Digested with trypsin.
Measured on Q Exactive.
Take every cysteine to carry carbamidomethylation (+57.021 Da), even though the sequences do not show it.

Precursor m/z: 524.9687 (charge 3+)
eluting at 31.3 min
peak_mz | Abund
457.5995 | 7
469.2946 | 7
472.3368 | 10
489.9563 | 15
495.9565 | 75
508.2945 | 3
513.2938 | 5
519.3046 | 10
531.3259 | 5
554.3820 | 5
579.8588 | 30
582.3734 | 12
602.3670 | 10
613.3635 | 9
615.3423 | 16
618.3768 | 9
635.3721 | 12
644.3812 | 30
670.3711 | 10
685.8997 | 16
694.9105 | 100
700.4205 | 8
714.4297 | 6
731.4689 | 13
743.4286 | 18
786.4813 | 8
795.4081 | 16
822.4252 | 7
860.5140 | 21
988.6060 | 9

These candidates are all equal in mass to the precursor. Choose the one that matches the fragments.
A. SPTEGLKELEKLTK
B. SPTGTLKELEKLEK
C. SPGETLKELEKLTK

SPTEGLKELEKLTK, labeled A.

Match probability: 0.99
Fragment matches:
y12^2+	694.9105
y13^3+	495.9565
y10^2+	579.8588
y11^2+	644.3812
y7	860.5140
y13^2+	743.4286
y12-H2O^2+	685.8997
y6	731.4689
y11-H2O^2+	635.3721
y8	988.6060
y5	618.3768
y6-NH3	714.4297